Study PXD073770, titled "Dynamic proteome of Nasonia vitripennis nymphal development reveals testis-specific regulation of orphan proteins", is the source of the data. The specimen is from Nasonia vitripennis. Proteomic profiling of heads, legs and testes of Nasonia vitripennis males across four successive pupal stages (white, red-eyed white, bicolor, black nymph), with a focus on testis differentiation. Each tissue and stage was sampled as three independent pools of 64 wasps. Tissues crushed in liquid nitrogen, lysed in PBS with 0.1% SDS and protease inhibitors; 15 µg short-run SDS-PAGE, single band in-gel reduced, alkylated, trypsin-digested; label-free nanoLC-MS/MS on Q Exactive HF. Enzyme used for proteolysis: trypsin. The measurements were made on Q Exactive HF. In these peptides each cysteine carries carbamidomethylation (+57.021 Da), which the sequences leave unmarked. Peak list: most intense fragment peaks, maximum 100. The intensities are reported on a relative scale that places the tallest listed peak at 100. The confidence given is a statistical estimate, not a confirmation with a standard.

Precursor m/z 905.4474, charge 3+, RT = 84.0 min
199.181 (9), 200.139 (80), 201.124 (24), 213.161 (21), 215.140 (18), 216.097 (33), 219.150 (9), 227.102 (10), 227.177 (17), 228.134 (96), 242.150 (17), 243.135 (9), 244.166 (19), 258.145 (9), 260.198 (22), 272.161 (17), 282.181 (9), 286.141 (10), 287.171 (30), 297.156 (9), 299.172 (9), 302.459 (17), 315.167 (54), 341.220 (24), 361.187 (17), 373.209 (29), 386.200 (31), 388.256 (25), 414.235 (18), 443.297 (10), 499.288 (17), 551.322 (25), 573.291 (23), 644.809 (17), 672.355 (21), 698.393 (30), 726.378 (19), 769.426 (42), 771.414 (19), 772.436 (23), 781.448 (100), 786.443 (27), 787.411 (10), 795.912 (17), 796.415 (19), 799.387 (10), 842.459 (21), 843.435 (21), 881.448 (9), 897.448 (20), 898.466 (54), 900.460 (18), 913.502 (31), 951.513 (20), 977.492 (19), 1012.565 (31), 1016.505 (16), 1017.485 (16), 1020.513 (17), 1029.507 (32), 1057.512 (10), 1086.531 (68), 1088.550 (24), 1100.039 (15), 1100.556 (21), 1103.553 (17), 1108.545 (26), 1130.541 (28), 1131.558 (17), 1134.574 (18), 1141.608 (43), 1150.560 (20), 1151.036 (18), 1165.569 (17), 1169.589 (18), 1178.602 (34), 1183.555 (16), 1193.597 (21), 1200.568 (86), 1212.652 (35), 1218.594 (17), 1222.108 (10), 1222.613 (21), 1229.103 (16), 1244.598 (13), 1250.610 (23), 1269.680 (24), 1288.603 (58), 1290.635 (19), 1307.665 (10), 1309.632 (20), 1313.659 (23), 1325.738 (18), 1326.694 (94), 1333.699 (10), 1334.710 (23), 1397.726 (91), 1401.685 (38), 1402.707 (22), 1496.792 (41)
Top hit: SAINLTNESKDDIINGMEAFYGAIK
Certainty: 99%
Mods: none
Calculated mass: 2713.3269 Da
Intensity explained: 30%
Cleavages seen: 15 of 24
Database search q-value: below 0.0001
Taxon: Nasonia vitripennis
Order not fixed by the main ion series: S1-I3, T6-E8, S9-D12, G22-A23, I24-K25
Identified fragments: 242.150 -> internal GAI; 244.166 -> a3; 260.198 -> y2; 272.161 -> b3; 299.172 -> internal AIN; 341.220 -> internal INL; 386.200 -> b4; 388.256 -> y4; 499.288 -> b5; 551.322 -> y5; 644.809 -> b12²⁺; 698.393 -> y6; 769.426 -> y7; 843.435 -> b8; 881.448 -> y8-NH3; 898.466 -> y8; 1029.507 -> y9; 1086.531 -> y10; 1100.039 -> y20-NH3²⁺; 1108.545 -> y20²⁺; 1183.555 -> y11-NH3; 1200.568 -> y11; 1222.108 -> y22²⁺; 1222.613 -> y22²⁺ isotope; 1288.603 -> b12; 1313.659 -> y12; 1401.685 -> b13